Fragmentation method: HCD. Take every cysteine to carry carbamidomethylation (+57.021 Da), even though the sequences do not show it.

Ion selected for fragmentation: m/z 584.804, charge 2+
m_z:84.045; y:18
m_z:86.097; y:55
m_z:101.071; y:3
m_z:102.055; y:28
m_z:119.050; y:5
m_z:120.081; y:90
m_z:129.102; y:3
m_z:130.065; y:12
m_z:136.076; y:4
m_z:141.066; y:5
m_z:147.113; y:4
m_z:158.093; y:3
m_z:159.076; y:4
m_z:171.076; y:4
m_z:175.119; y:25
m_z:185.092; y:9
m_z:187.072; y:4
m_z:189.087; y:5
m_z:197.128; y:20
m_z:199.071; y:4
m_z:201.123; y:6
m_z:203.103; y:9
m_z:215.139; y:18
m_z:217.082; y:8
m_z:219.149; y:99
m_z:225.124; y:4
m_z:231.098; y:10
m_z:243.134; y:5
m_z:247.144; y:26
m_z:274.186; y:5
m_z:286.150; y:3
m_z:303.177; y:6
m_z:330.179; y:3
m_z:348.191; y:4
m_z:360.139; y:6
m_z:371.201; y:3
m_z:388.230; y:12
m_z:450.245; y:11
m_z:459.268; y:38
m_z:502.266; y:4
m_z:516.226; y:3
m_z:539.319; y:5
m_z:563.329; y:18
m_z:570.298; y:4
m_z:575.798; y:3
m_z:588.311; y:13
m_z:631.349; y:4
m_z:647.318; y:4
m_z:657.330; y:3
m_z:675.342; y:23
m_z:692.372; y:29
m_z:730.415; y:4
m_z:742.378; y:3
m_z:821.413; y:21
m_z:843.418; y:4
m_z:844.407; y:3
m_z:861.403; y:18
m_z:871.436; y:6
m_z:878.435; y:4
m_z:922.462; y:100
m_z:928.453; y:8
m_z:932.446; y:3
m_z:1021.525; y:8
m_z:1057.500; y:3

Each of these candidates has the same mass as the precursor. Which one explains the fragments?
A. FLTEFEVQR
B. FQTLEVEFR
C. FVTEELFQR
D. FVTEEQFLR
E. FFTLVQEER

FVTEELFQR, labeled C. Count of matched b and y ions: 3 for A, 2 for B, 10 for C, 8 for D and 2 for E.

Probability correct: 99%
Annotated peaks: {"175.119": "y1", "303.177": "y2", "450.245": "y3", "563.329": "y4", "692.372": "y5", "821.413": "y6", "922.462": "y7", "1021.525": "y8", "247.144": "b2", "348.191": "b3", "158.093": "y1-NH3", "286.150": "y2-NH3", "675.342": "y5-NH3", "502.266": "y8-H2O^2", "330.179": "b3-H2O", "219.149": "a2", "575.798": "prec-H2O^2", "201.123": "int(VT)", "203.103": "int(TE-CO)", "215.139": "int(EL-CO)", "225.124": "int(EL-H2O)", "231.098": "int(TE)", "243.134": "int(EL)", "360.139": "int(TEE)", "84.045": "immonium E-H2O", "86.097": "immonium L/I", "101.071": "immonium Q", "102.055": "immonium E", "120.081": "immonium F"}